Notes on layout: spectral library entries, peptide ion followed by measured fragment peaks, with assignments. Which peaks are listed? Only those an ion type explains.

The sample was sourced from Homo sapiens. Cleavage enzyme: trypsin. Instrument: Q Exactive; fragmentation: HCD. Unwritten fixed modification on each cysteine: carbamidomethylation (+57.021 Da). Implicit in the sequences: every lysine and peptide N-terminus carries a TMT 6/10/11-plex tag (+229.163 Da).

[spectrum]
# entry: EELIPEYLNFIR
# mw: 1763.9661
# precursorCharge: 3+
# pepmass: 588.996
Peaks
* 120.081  3 (imm(F))
* 136.076  13 (imm(Y))
* 158.092  2 (y1-NH3)
* 175.119  12 (y1)
* 199.108  20 (internal PE-CO)
* 227.103  26 (internal PE)
* 230.170  8 (intact tag)
* 234.124  2 (internal NF-CO)
* 262.118  2 (internal NF)
* 271.177  3 (y2-NH3)
* 288.204  3 (y2)
* 331.219  3 (a1)
* 359.214  20 (b1)
* 390.166  12 (internal PEY)
* 391.198  3 (internal YLN)
* 418.247  2 (y3-NH3)
* 435.270  7 (y3)
* 460.261  23 (a2)
* 488.256  100 (b2)
* 526.284  3 (y8^2)
* 532.288  8 (y4-NH3)
* 549.315  17 (y4)
* 573.345  28 (a3)
* 601.340  81 (b3)
* 662.398  14 (y5)
* 686.430  8 (a4)
* 714.425  24 (b4)
* 825.462  33 (y6)
* 936.495  3 (y7-H2O)
* 940.522  3 (b6)
* 954.508  19 (y7)
* 1051.558  27 (y8)
Posterior probability: 99%

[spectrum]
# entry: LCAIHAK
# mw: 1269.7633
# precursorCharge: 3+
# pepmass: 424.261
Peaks
* 133.043  4 (imm(C(cam)))
* 181.108  6 (internal HA-CO)
* 209.103  9 (internal HA)
* 230.170  58 (intact tag)
* 251.150  3 (internal IH)
* 292.690  15 (y3^2)
* 315.259  9 (a1)
* 343.254  28 (b1)
* 376.275  52 (y1)
* 447.313  100 (y2)
* 475.290  12 (a2)
* 503.285  69 (b2)
* 546.327  35 (a3)
* 574.322  83 (b3)
* 584.372  25 (y3)
* 659.411  11 (a4)
* 687.406  23 (b4)
Posterior probability: 98%